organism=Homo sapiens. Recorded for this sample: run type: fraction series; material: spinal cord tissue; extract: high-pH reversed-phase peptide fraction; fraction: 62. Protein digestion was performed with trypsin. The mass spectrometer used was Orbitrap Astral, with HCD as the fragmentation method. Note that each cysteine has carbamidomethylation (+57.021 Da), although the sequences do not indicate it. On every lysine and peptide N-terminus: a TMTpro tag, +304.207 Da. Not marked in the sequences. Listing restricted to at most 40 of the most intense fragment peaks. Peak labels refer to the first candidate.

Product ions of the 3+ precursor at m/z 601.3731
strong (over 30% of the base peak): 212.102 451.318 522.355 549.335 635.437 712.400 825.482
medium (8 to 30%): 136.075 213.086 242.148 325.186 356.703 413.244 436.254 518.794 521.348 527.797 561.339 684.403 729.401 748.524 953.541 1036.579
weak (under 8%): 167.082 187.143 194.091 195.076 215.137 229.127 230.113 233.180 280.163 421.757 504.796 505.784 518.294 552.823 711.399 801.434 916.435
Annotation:
  712.400 b3
  825.482 b4
  522.355 y2
  451.318 y1
  549.335 b2
  635.437 y3
  212.102 internal-QT-H2O
  136.075 Y immonium
  1036.579 b6-H2O
  436.254 b1
  684.403 a3
  953.541 b5
  748.524 y4
  242.148 internal-LQ
  187.143 internal-TL-CO
  518.294 internal-IYLQ
  230.113 internal-QT
  215.137 internal-TL
Best hit: MIYLQTLLAK
How sure: 99%
Other candidates: none in contention
Modified residues: only the fixed ones | Mass error: -3.2 ppm | Backbone bonds with an ion: 9 of 9 | Taxon: Homo sapiens | Measured neutral mass: 1801.097 Da | Residues whose order the peaks leave open: none